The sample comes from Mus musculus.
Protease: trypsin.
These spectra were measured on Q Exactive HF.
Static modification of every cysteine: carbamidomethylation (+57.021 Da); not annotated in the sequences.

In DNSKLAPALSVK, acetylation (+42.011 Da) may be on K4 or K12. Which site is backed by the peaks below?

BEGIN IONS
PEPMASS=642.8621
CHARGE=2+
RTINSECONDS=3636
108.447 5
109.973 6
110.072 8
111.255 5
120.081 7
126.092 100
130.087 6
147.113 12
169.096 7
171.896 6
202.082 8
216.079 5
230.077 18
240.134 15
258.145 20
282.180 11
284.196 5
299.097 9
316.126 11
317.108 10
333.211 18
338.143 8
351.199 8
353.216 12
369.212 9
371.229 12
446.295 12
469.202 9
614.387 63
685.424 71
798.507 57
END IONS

ion(s): y6+ at 614.387, y7+ at 685.424 and y8+ at 798.507 | fits: K4 | does not fit: K12. DNSK(+42.01)LAPALSVK, modified at K4.

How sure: 99%
Ion assignments: 147.113: y1+; 333.211: y3+; 446.295: y4+; 614.387: y6+; 685.424: y7+; 798.507: y8+; 230.077: b2+; 317.108: b3+; 130.087: y1-NH3+; 299.097: b3-H2O+; 469.202: b4-H2O+; 202.082: a2+; 169.096: int. AP; 240.134: int. APA; 258.145: int. SK(+42.01); 282.180: int. LAP; 284.196: int. K(+42.01)L; 353.216: int. LAPA; 369.212: int. PALS; 371.229: int. SK(+42.01)L; 126.092: immonium K(ac)-NH3